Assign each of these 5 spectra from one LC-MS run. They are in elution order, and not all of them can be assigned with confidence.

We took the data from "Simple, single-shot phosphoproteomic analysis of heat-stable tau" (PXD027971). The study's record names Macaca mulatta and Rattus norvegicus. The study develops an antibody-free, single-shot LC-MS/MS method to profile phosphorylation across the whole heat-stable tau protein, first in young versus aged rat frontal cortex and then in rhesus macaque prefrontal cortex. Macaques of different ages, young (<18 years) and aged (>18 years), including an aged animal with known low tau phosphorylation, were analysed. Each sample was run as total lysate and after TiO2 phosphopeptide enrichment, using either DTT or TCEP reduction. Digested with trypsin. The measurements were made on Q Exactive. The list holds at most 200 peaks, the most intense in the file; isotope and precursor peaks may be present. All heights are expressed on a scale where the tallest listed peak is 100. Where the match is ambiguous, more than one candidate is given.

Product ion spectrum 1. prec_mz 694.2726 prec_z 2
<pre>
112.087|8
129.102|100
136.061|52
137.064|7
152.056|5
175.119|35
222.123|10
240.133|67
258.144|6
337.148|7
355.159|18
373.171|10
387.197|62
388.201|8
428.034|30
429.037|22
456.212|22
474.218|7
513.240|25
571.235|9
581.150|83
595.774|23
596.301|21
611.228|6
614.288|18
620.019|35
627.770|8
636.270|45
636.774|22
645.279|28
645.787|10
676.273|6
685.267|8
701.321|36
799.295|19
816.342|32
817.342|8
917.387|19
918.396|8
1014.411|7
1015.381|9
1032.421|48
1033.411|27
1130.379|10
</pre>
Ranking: {"EKDTDSTGS(+79.97)PDR": "secure"}
Formula: C50H83N16O28P
Theoretical neutral mass: 1386.5300 Da
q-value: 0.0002
Order taken from the database: E1-K2, T7-S9, P10-D11
Annotation:
112.087 → R-NH3 immonium
175.119 → y_1
240.133 → b_2-H2O
258.144 → b_2
355.159 → b_3-H2O
373.171 → b_3
387.197 → y_3
388.201 → y_3 isotope
456.212 → b_4-H2O
474.218 → b_4
513.240 → y_5-H3PO4
571.235 → b_5-H2O
614.288 → y_6-H3PO4
645.279 → prec-H3PO4++
676.273 → b_6
685.267 → prec-H2O++
701.321 → y_7-H3PO4
799.295 → y_7
816.342 → b_8-H2O
817.342 → b_8-H2O isotope
917.387 → y_9-H3PO4
918.396 → y_9-H3PO4 isotope
1015.381 → y_9
1032.421 → y_10-H3PO4

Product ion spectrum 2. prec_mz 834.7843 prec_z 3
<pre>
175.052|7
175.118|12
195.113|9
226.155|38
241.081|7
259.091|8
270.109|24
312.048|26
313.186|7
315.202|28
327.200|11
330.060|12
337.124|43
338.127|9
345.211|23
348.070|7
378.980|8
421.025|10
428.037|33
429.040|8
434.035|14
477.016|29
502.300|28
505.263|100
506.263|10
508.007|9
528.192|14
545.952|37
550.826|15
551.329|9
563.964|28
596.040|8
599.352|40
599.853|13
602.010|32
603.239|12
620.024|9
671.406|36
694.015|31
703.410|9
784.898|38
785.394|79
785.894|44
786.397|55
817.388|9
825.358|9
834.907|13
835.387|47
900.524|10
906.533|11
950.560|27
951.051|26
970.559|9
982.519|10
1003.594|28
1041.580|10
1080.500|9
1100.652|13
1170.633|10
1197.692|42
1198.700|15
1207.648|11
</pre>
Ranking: {"RAHGT(+79.97)PPPVSPKPPPPPTAPKPAK": "probable"}
Formula: C112H181N32O31P
Theoretical neutral mass: 2501.3308 Da
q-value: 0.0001
Order taken from the database: R1-T5, P6-S10, P11-K12, P16-K21, P22-K24
Annotation:
313.186 → internal SPK
315.202 → y_3
502.300 → y_10++
505.263 → b_5-H3PO4
506.263 → b_5-H3PO4 isotope
550.826 → y_11++
551.329 → y_11++ isotope
599.352 → y_12++
599.853 → y_12++ isotope
603.239 → b_5
703.410 → y_14-NH3++
906.533 → y_9
950.560 → y_19++
982.519 → b_10-H3PO4
1003.594 → y_10
1080.500 → b_10
1100.652 → y_11
1197.692 → y_12
1198.700 → y_12 isotope

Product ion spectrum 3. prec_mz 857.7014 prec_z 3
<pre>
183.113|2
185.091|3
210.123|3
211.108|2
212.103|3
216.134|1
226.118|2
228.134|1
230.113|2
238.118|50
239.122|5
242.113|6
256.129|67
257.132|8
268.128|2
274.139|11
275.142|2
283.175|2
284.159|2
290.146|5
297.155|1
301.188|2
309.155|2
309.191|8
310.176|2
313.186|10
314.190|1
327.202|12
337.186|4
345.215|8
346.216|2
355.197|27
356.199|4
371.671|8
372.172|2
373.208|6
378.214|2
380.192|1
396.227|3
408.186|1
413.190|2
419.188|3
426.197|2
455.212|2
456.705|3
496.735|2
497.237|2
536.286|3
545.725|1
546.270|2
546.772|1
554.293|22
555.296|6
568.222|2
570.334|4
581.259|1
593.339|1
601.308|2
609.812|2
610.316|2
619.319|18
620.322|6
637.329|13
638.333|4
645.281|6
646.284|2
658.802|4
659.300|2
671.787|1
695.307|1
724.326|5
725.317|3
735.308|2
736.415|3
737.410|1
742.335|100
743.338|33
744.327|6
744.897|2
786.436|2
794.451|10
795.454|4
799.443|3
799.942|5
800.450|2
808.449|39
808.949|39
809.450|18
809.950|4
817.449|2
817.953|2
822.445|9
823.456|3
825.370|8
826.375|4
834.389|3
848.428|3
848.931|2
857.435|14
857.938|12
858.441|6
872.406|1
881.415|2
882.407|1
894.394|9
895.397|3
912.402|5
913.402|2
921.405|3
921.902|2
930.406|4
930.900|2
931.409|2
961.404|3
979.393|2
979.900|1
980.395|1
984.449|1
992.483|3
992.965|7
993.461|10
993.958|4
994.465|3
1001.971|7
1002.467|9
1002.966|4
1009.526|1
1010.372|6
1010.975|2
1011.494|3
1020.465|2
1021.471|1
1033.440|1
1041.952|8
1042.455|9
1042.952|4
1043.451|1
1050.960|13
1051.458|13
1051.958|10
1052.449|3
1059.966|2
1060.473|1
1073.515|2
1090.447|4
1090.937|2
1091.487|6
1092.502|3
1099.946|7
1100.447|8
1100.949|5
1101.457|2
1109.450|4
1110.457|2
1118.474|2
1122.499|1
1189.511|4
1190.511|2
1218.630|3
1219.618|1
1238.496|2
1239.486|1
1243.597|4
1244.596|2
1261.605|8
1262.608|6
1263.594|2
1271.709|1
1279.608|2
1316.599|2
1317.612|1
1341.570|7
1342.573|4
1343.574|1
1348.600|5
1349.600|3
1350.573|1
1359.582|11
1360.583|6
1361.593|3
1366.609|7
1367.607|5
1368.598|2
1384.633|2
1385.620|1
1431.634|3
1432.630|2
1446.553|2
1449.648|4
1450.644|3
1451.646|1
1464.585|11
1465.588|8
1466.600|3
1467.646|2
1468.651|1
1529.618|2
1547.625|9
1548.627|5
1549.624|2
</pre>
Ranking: {"ATTVPGSPSKT(+79.97)PEEVST(+79.97)PPEEDR": "favoured", "ATTVPGSPS(+79.97)KTPEEVST(+79.97)PPEEDR": "outside chance"}
Annotation (top candidate):
185.091 → internal SP
216.134 → internal SK
242.113 → internal PGS
256.129 → b_3-H2O
257.132 → b_3-H2O isotope
274.139 → b_3
275.142 → b_3 isotope
290.146 → y_2
313.186 → internal PSK
314.190 → internal PSK isotope
345.215 → a_4
346.216 → a_4 isotope
355.197 → b_4-H2O
356.199 → b_4-H2O isotope
371.671 → y_6++
372.172 → y_6++ isotope
373.208 → b_4
413.190 → y_7-H3PO4++
419.188 → y_3
426.197 → internal PGSPS
455.212 → internal PEEV
456.705 → y_8-H3PO4++
554.293 → internal PGSPSK
555.296 → internal PGSPSK isotope
568.222 → internal PPEED
645.281 → y_5
646.284 → y_5 isotope
724.326 → y_6-H2O
742.335 → y_6
743.338 → y_6 isotope
825.370 → y_7-H3PO4
826.375 → y_7-H3PO4 isotope
912.402 → y_8-H3PO4
913.402 → y_8-H3PO4 isotope
930.406 → y_16-H3PO4++
930.900 → y_16-H3PO4++ isotope
931.409 → y_16-H3PO4++ 2nd isotope
979.393 → y_16++
979.900 → y_16++ isotope
980.395 → y_16++ 2nd isotope
1009.526 → b_11-H3PO4
1010.372 → y_8
1050.960 → y_19-H3PO4++
1051.458 → y_19-H3PO4++ isotope
1051.958 → y_19-H3PO4++ 2nd isotope
1099.946 → y_19++
1100.447 → y_19++ isotope
1100.949 → y_19++ 2nd isotope
1101.457 → y_19++ 3rd isotope
1109.450 → y_9
1110.457 → y_9 isotope
1238.496 → y_10
1366.609 → y_12-H3PO4
1367.607 → y_12-H3PO4 isotope
1464.585 → y_12
1465.588 → y_12 isotope
1466.600 → y_12 2nd isotope
1547.625 → y_13-H3PO4
1548.627 → y_13-H3PO4 isotope
1549.624 → y_13-H3PO4 2nd isotope

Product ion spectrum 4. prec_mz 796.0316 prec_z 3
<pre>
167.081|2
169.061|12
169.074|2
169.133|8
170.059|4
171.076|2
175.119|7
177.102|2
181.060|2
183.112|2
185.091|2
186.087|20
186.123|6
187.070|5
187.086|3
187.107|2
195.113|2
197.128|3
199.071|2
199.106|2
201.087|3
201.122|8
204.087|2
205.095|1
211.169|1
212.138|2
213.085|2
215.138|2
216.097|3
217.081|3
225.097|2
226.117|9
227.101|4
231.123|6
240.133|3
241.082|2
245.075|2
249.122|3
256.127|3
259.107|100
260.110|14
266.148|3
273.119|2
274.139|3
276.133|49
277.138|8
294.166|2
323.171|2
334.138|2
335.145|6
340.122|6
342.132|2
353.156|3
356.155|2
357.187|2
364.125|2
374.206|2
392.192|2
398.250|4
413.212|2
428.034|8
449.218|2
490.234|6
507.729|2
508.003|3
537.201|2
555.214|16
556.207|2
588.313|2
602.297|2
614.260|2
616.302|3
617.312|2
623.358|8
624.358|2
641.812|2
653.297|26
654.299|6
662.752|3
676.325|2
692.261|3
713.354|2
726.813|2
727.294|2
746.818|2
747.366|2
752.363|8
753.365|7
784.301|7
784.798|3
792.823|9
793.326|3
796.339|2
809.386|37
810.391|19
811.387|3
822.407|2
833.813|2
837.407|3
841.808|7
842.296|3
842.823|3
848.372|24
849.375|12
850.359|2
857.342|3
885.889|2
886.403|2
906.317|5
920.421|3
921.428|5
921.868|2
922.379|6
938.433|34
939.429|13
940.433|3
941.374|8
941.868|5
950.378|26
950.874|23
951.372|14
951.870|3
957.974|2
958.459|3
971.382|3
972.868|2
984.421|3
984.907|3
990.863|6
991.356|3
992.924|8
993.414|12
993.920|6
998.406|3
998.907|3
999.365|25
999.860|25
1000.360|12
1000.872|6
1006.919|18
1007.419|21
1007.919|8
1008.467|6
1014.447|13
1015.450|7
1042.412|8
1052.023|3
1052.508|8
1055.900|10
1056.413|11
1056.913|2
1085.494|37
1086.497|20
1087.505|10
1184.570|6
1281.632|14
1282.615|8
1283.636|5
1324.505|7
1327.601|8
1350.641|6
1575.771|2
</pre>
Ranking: {"GQSTGKGPPQS(+79.97)PVFEGVYNNSR": "secure"}
Formula: C99H153N30O37P
Theoretical neutral mass: 2385.0751 Da
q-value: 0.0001
Order taken from the database: G1-Q2, T4-G7, P9-S11, N19-S21
Annotation:
169.061 → b_2-NH3
175.119 → y_1
186.087 → b_2
273.119 → b_3
323.171 → internal PPQ
334.138 → internal FEG
356.155 → b_4-H2O
357.187 → b_8++
364.125 → internal S(+79.97)PV
490.234 → y_4
616.302 → b_7
653.297 → y_5
654.299 → y_5 isotope
713.354 → b_8
752.363 → y_6
753.365 → y_6 isotope
809.386 → y_7
810.391 → y_7 isotope
811.387 → y_7 2nd isotope
885.889 → y_15++
920.421 → y_8-H2O
921.428 → b_10-NH3
938.433 → y_8
939.429 → y_8 isotope
940.433 → y_8 2nd isotope
957.974 → y_18-H3PO4++
1052.023 → y_20-H3PO4++
1085.494 → y_9
1086.497 → y_9 isotope
1087.505 → y_9 2nd isotope
1184.570 → y_10
1281.632 → y_11
1350.641 → y_12-H3PO4

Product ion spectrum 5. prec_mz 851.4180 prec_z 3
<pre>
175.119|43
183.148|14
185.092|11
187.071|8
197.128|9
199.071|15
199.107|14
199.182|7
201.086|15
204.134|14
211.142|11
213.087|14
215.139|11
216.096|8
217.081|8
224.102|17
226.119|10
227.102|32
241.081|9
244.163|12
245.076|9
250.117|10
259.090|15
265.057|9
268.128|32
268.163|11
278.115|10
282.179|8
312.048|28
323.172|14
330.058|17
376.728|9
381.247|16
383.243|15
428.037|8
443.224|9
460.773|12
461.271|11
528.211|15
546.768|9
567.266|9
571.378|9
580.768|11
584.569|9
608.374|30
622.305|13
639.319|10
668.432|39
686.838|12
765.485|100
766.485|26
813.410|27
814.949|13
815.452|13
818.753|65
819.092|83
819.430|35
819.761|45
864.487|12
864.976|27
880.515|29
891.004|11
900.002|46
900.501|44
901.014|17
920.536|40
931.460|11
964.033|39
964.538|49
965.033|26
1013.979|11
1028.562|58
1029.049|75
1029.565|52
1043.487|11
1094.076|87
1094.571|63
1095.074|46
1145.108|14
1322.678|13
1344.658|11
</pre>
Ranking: {"S(+79.97)PTMEQAVQTASAHLPAPAPVGRR": "favoured", "SPT(+79.97)MEQAVQTASAHLPAPAPVGRR": "outside chance"}
Annotation (top candidate):
175.119 → y_1
265.057 → b_2
268.128 → b_3-H3PO4
268.163 → internal APV
282.179 → internal LPA
376.728 → y_7++
460.773 → y_9++
461.271 → y_9++ isotope
528.211 → b_5-H3PO4
814.949 → y_16++
815.452 → y_16++ isotope
818.753 → prec-H3PO4+++
819.092 → prec-H3PO4+++ isotope
819.430 → prec-H3PO4+++ 2nd isotope
819.761 → prec-H3PO4+++ 3rd isotope
864.487 → y_17++
891.004 → y_18-H2O++
900.002 → y_18++
900.501 → y_18++ isotope
920.536 → y_9
964.033 → y_19++
964.538 → y_19++ isotope
965.033 → y_19++ 2nd isotope
1028.562 → y_20++
1094.076 → y_21++
1094.571 → y_21++ isotope
1095.074 → y_21++ 2nd isotope